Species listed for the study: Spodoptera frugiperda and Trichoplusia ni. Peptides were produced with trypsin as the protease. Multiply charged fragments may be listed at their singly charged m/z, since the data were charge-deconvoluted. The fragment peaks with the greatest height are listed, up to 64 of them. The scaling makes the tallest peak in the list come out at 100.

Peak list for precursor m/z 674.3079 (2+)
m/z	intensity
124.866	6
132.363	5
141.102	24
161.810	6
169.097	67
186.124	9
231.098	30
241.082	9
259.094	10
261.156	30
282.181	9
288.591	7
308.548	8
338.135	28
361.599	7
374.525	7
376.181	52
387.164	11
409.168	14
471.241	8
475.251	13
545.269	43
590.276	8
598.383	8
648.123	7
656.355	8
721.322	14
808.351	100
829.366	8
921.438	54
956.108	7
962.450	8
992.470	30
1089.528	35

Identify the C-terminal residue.
Lysine (K).

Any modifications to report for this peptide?
Yes, as follows: deamidation on N10.

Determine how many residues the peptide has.
It contains 13 residues.

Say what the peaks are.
{"y8": 808.351, "int. PA": 169.097, "y9": 921.438, "y4": 376.181, "y11²⁺": 545.269, "y11": 1089.528, "y3": 261.156, "y10": 992.470, "a2": 231.098, "b3-H2O": 338.135, "int. PA-CO": 141.102, "y7": 721.322, "b4-H2O": 409.168, "y5": 475.251, "b2": 259.094, "int. PAI": 282.181, "b2-H2O": 241.082, "y2-H2O": 186.124, "y6": 590.276}

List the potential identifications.
EEPAISMDVN[Deamidated]GGK
Probability correct: 0.99

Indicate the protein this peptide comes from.
Coatomer subunit beta' (LOC118275640, A0A9R0EPI2, Spodoptera frugiperda), residues 305 to 317; number of other genes with the same peptide: 3.

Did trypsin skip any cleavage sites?
There are none.